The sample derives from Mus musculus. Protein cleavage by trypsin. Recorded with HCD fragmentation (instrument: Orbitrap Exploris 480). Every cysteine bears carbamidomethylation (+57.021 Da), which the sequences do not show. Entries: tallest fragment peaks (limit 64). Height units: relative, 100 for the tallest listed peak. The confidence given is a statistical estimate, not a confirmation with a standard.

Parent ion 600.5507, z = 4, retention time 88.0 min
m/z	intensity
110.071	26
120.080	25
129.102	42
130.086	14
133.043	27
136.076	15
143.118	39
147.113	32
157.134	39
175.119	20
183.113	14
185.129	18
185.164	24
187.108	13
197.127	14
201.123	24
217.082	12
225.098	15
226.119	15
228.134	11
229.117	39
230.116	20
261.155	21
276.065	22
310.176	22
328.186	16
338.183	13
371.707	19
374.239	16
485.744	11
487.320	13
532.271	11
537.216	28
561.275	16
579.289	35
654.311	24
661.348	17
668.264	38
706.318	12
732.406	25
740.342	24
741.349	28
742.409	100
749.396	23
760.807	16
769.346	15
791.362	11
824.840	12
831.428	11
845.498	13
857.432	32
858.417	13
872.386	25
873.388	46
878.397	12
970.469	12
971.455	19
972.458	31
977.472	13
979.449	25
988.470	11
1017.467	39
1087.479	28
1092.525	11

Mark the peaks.
129.102 y1-H2O | 579.289 b6 | 147.113 y1 | 110.071 imm(H) | 979.449 y9 | 120.080 imm(F) | 654.311 y6 | 749.396 b8 | 561.275 b6-H2O | 225.098 b2 | 130.086 y1-NH3 | 338.183 b3 | 878.397 y8 | 228.134 internal GLG | 791.362 y7 | 1092.525 y10

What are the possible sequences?
HSLPSGLGLSETQITSHGFDSTK
Est. probability: 99%

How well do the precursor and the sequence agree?
By calculation the m/z is 600.5514, which means an error of -1.2 ppm.

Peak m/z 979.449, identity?
You are looking at y9 at m/z 979.449, which corresponds to the last 9 residues (TSHGFDSTK), charge 1+.

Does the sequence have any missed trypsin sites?
Count: 0.

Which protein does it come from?
Arfaptin-1 (Arfip1, G5E8V9), residues 35 to 57.